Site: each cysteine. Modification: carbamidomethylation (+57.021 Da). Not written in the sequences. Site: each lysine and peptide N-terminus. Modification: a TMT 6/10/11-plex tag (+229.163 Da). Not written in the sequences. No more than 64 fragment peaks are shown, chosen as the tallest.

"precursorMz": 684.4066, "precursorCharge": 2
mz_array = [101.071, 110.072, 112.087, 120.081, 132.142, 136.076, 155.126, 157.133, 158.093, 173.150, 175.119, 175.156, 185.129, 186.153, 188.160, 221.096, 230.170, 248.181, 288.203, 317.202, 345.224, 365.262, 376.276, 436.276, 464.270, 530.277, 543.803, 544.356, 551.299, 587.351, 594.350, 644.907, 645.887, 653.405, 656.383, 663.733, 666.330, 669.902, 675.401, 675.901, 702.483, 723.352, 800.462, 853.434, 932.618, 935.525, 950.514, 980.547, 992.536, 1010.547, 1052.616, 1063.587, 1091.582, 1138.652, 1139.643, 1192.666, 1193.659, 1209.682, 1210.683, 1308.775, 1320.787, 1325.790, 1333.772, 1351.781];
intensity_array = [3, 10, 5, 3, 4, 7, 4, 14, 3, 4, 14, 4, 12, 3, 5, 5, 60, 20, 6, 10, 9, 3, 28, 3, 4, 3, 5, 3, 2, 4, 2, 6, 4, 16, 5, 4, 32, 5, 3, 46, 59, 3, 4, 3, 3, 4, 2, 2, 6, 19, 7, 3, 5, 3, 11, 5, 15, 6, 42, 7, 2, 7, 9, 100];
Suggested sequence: SFSDGIRK (prob. 0.98)
Modified residues: only the fixed ones | Error: +0.9 ppm | Intensity explained: 31% | Bonds covered: 6 of 7 | Residues the ladder does not order: I6-R7
Peaks accounted for:
- y_1, 376.28
- y_4, 702.48
- b_1, 317.20
- b_2, 464.27
- b_3, 551.30
- b_4, 666.33
- b_5, 723.35
- b_7, 992.54
- a_2, 436.28
- p-18^2, 675.40
- imm(R-17), 112.09
- imm(F), 120.08
- cleaved tag, 230.17

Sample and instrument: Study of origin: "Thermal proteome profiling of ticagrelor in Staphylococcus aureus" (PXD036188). This one is from Staphylococcus aureus. Sample conditions: tmt mix: ticagrelor doses and temperatures (2D thermal proteome profiling). Digestion enzyme: trypsin. Analysis was carried out on Q Exactive.